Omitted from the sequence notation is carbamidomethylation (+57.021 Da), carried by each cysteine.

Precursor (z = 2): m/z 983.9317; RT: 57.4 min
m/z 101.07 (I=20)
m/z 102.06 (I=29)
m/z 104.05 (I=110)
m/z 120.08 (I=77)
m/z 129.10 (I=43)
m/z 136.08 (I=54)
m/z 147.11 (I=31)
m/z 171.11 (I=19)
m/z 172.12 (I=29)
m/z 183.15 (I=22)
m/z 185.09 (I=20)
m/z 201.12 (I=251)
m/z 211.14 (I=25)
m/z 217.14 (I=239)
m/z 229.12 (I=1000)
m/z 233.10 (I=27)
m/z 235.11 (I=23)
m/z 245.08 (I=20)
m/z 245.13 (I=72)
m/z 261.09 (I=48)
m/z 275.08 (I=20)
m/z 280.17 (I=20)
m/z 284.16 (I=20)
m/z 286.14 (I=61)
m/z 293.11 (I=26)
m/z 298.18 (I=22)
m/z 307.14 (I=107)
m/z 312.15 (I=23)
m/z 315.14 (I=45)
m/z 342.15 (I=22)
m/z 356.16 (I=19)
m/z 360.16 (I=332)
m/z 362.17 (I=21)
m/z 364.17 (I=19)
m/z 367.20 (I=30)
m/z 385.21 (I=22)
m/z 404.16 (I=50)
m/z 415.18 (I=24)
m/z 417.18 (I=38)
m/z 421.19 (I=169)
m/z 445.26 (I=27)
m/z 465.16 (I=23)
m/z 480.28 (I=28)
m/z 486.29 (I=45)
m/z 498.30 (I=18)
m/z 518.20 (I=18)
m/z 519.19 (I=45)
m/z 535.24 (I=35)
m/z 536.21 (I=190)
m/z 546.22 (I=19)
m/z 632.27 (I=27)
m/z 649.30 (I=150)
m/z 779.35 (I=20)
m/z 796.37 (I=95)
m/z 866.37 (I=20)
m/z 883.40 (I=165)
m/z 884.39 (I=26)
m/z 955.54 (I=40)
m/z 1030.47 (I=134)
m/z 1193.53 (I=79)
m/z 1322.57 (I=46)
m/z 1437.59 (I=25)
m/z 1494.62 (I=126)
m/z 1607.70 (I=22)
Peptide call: VEMIGDEYFSFLDNCK
Estimated confidence: high, 99%
Could also be: none in contention
Formula: C87H127N19O29S2
Bond coverage: 14 of 15
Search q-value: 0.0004
Protein match: T-complex protein 1 subunit gamma (CCT3, P39077)
Order not shown by the fragments: V1-E2
Annotated peaks: Imm-E 102.06; Imm-M 104.05; Imm-F 120.08; y1-H2O 129.10; Imm-Y 136.08; y1 147.11; int. IG 171.11; a2 201.12; int. MI-CO 217.14; b2 229.12; int. EM-CO 233.10; int. FS 235.11; int. DE 245.08; int. MI 245.13; int. EM 261.09; int. NC 275.08; int. IGD 286.14; int. EY 293.11; y2 307.14; b3-H2O 342.15; b3 360.16; y3-NH3 404.16; int. IGDE 415.18; y3 421.19; int. GDEY 465.16; y4-H2O 518.20; y4-NH3 519.19; y4 536.21; y5-NH3 632.27; y5 649.30; y6-NH3 779.35; y6 796.37; y7-NH3 866.37; y7 883.40; y8 1030.47; y9 1193.53; y10 1322.57; y11 1437.59; y12 1494.62; y13 1607.70

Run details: Derived from Saccharomyces cerevisiae. Experimental condition: material: affinity-purified protein complexes from cell lysate; medium: YPD rich medium; time: grown to OD600 1.0; extract: anti-FLAG or IgG bead affinity purification, on-bead trypsin digest. The enzyme used for digestion was trypsin. Spectra were acquired by HCD fragmentation; the instrument was Q Exactive HF.